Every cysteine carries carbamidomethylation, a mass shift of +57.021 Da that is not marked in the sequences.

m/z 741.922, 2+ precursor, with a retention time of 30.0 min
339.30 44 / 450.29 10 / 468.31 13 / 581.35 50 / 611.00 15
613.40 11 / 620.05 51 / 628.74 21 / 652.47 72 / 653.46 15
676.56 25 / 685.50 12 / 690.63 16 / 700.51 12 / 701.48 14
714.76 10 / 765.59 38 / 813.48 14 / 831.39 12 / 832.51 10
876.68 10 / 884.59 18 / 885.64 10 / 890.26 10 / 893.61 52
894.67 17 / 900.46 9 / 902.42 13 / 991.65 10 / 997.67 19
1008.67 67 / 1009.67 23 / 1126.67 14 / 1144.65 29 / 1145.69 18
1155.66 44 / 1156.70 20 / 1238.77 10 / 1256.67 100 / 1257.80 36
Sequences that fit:
  ILTFDQLALESPK(+8)	0.99
PTMs: a heavy SILAC label on K13; Calculated monoisotopic mass: 1481.8221 Da; Share of listed intensity explained: 86%; Bond coverage: 10 of 12; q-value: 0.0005; Protein match: Large ribosomal subunit protein eL18 (Rpl18, P35980); Precursor neutral mass: 1481.829 Da
Annotated peaks:
* 339.30 = y3
* 450.29 = y4-H2O
* 468.31 = y4
* 581.35 = y5
* 620.05 = y11-H2O^2+
* 652.47 = y6
* 653.46 = y6 13C
* 676.56 = y12-H2O^2+
* 685.50 = y12^2+
* 700.51 = b6-H2O
* 701.48 = b6-NH3
* 765.59 = y7
* 813.48 = b7-H2O
* 884.59 = b8-H2O
* 885.64 = b8-H2O 13C
* 893.61 = y8
* 894.67 = y8 13C
* 991.65 = y9-NH3
* 997.67 = b9-H2O
* 1008.67 = y9
* 1009.67 = y9 13C
* 1126.67 = b10-H2O
* 1144.65 = b10
* 1145.69 = b10 13C
* 1155.66 = y10
* 1156.70 = y10 13C
* 1238.77 = y11-H2O
* 1256.67 = y11
* 1257.80 = y11 13C

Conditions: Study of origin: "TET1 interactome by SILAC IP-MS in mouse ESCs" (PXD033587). Source organism: Mus musculus. Enzyme: trypsin. Fragmentation was carried out by CID, with LTQ Orbitrap Velos as the instrument. Fragments were measured at unit resolution, so match them within 0.5 m/z.